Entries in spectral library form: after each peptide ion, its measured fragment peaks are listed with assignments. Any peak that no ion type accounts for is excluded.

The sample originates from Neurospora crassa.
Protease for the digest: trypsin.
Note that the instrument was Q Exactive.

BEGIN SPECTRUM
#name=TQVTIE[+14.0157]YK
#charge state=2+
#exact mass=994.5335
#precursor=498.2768
101.072: 13 (Q immonium)
129.103: 100 (y1-H2O)
130.087: 34 (y1-NH3)
136.076: 53 (Y immonium)
147.113: 74 (y1)
213.088: 21 (b2-NH3)
230.114: 59 (b2)
310.177: 30 (y2)
435.226: 41 (y3-H2O)
453.236: 11 (y3)
566.314: 10 (y4)
766.435: 11 (y6)
END SPECTRUM
Probability: 0.90